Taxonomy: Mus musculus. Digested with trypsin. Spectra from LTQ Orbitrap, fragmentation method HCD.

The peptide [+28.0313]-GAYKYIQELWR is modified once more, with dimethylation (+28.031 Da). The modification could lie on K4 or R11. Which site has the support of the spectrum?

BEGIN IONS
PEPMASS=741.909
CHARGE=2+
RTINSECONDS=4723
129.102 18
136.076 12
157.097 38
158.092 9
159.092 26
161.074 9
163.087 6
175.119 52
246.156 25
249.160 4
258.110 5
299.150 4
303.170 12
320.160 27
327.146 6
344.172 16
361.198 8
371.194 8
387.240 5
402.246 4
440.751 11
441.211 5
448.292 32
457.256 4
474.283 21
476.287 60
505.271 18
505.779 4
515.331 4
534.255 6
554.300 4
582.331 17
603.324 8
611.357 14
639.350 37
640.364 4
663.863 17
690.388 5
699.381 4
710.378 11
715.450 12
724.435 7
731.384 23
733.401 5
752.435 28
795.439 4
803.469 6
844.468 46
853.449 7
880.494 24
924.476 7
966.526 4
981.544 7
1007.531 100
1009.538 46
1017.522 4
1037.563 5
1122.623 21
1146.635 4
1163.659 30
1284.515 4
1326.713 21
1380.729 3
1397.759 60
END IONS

The assignment to K4 agrees with y1 at 175.119, b4 at 476.287 and y7 at 1007.531, while the assignment to R11 does not. The location is K4: [+28.0313]-GAYK[+28.0313]YIQELWR.

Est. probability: 90%
Annotation: 1007.53: y7; 1397.76: y10; 476.29: b4; 175.12: y1; 1009.54: b8; 844.47: y6; 157.10: b2; 639.35: b5; 448.29: a4; 1163.66: y8; 752.44: b6; 320.16: b3; 159.09: Imm-W; 880.49: b7; 731.38: y5; 1326.71: y9; 1122.62: b9; 474.28: y3; 505.27: b8^2+; 129.10: a2; 582.33: y8^2+; 663.86: y9^2+; 344.17: y2-17; 611.36: a5; 136.08: Imm-Y; 440.75: b7^2+; 158.09: y1-17; 371.19: int(IQE); 603.32: y4; 361.20: y2; 724.44: a6; 981.54: a8; 534.26: int(YIQE); 258.11: int(QE); 733.40: precursor-17^2+; 457.26: y3-17; 554.30: int(AYK[+28.0313]Y); 1146.64: y8-17; 699.38: y10^2+; 1380.73: y10-17